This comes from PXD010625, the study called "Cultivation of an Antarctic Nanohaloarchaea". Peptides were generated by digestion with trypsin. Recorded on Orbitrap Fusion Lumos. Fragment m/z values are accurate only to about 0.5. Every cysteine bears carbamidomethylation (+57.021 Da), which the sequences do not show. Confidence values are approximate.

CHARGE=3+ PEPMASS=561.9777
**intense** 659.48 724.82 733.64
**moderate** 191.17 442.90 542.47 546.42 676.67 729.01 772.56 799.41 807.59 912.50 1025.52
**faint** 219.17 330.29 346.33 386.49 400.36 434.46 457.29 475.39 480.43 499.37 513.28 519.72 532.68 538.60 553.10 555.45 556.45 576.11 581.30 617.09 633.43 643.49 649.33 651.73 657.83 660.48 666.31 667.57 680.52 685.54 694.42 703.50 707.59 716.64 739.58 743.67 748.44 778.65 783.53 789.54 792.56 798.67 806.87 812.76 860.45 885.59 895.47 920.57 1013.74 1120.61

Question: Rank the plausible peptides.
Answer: AFNSNHQILLAEKAK
Assignment confidence: confident

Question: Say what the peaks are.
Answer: 346.33 y3; 475.39 y4; 546.42 y5; 659.48 y6; 330.29 y6^2; 772.56 y7; 885.59 y8; 1013.74 y9; 576.11 y10^2; 676.67 y12^2; 733.64 y13^2; 806.87 y14^2; 219.17 b2; 799.41 b7; 400.36 b7^2; 912.50 b8; 1025.52 b9; 513.28 b9^2; 667.57 y12-H2O^2; 895.47 b8-NH3; 1120.61 b10-H2O; 191.17 a2; 660.48 y6+i

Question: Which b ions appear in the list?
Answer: b2, b7, b8 and b9.

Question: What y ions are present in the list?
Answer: y3, y4, y5, y6, y7, y8, y9, y10, y12, y13 and y14.

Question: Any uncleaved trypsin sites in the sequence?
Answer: 1, on the C-terminal side of K13.

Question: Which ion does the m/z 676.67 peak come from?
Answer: The annotation at m/z 676.67 is y12^2, which stands for the last 12 residues (SNHQILLAEKAK), charge 2+.